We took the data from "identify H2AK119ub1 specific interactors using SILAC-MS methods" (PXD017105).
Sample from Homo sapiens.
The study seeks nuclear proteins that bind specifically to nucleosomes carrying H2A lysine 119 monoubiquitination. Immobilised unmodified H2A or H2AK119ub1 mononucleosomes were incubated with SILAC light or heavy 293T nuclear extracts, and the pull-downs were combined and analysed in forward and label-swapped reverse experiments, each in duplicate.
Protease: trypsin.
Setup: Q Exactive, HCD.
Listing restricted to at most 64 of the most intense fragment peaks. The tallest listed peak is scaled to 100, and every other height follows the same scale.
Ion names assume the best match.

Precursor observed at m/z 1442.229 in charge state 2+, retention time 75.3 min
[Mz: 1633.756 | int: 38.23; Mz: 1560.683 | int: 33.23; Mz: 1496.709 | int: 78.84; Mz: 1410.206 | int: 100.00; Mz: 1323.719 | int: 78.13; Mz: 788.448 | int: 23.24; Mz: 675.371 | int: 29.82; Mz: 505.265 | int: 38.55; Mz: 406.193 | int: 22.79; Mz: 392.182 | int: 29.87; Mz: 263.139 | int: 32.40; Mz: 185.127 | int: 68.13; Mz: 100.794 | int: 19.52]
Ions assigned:
185.127,y1
263.139,b2
392.182,b3
505.265,b4
675.371,b6
788.448,b7
1323.719,b12
Best hit: VYELLGLLGEVHPSEM(ox)INNAENLFR(+10)
Match confidence: fairly high, 85%
Elemental formula: C122[13C]6H201N29[15N]4O40S; Calculated mass: 2882.4512 Da; Bond coverage: 7 of 24; From protein: DNA-dependent protein kinase catalytic subunit (PRKDC, P78527); Protein positions: 174-198